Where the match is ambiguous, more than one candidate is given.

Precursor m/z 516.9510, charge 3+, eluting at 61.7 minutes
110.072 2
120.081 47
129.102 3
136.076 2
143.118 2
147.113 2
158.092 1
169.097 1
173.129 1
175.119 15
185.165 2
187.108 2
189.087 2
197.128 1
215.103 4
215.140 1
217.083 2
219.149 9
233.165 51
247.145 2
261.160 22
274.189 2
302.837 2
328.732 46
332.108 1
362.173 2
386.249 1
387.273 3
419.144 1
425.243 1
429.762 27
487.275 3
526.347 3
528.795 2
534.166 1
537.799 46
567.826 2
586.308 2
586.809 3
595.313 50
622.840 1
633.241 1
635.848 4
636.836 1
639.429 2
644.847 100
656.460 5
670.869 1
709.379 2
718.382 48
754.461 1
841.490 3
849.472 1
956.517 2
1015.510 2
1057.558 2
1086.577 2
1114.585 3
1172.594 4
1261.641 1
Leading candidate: IFVDTDSDIRLVR
Posterior probability: 0.99
Elemental formula: C68H113N19O22
Theoretical neutral mass: 1547.8308 Da
Intensity explained: 93%
From protein: Uridine-cytidine kinase-like 1 (Uckl1, Q91YL3)
Measured neutral mass: 1547.831 Da
Order not fixed by the main ion series: I9-R10
Assignments: 644.847 = y(11)^2+; 233.165 = a(2); 595.313 = y(10)^2+; 718.382 = y(12)^2+; 120.081 = imm. F; 328.732 = y(5)^2+; 537.799 = y(9)^2+; 429.762 = y(7)^2+; 261.160 = b(2); 175.119 = y(1); 219.149 = int(FV-CO); 656.460 = y(5); 635.848 = y(11)-H2O^2+; 1172.594 = y(10)-NH3; 215.103 = int(VD); 387.273 = y(3); 841.490 = y(7)-NH3; 487.275 = y(8)^2+; 586.809 = y(10)-H2O^2+ 13C; 526.347 = y(4)-NH3; 1057.558 = y(9)-NH3; 956.517 = y(8)-NH3; 217.083 = int(DT); 586.308 = y(10)-H2O^2+; 709.379 = y(12)-H2O^2+; 247.145 = int(FV); 639.429 = y(5)-NH3; 362.173 = int(FVD); 274.189 = y(2); 187.108 = int(VD-CO); 189.087 = int(DT-CO); 528.795 = y(9)-H2O^2+; 158.092 = y(1)-NH3; 386.249 = y(6)^2+; 754.461 = y(6)-NH3; 419.144 = int(DTDS); 332.108 = int(DTD)

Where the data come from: The material is from Mus musculus. The study asks which proteins bind ARAF in NRAS-mutated mouse melanoma cells. Endogenous ARAF was immunoprecipitated from ARAF-only cells (BRAF and CRAF double knockout, 5 replicates) and from control cells with shRNA knockdown of ARAF (4 replicates). The immune complexes were compared by label-free quantitative LC-MS/MS. Experimental condition: strain: NRAS-mutated mouse melanoma cells; material: cultured melanoma cells; medium: HAM F-12 with 10% fetal bovine serum; extract: anti-ARAF immunoprecipitation, on-bead tryptic digest. Proteolysis: trypsin. Instrument used: Q Exactive HF-X. Fragmentation used: HCD.